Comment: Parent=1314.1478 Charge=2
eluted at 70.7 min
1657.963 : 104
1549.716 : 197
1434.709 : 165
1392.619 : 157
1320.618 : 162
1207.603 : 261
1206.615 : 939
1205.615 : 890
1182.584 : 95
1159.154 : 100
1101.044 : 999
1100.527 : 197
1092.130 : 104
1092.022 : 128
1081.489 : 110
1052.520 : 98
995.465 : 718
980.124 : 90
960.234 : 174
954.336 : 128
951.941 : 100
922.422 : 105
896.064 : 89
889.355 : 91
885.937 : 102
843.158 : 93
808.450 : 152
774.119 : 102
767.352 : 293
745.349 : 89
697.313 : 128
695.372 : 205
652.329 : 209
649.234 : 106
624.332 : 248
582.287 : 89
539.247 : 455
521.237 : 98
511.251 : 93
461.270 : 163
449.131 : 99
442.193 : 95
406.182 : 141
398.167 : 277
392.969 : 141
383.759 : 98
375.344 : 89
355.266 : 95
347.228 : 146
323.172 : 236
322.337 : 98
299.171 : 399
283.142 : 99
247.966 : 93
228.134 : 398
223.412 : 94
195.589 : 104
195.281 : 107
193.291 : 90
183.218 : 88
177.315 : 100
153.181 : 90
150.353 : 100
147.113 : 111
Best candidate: VQAEPPQTDIDLDPNADLAYNSLK, probability 0.90
Modifications: none | Theoretical neutral mass: 2626.2762 Da | Mass error: +1.8 ppm | Matched intensity: 45% | Source protein: Unconventional myosin-Vb (MYO5B, Q9ULV0) | Location: 1178-1201 | Taxon: Homo sapiens | Residues whose order the peaks leave open: V1-Q2, P5-D13, P14-D17, S22-L23
Fragment matches:
  147.11 y1+
  228.13 b2+
  283.14 internal PNA
  299.17 b3+
  323.17 internal PPQ
  347.23 y3+
  398.17 internal DPNA
  442.19 internal PQTD
  461.27 y4+
  511.25 internal PNADL
  539.25 internal PPQTD
  582.29 internal PNADLA
  624.33 y5+
  652.33 internal PPQTDI
  695.37 y6+
  808.45 y7+
  1092.02 y20-NH3++
  1100.53 y20++
  1205.62 y11+
  1206.62 y11+ 13C

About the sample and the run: Sample from Homo sapiens. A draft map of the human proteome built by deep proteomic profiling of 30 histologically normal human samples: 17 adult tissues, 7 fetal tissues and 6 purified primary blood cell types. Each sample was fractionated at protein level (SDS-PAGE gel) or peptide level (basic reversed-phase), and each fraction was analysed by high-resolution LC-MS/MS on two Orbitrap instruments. Digested with trypsin. The fragments were produced by HCD.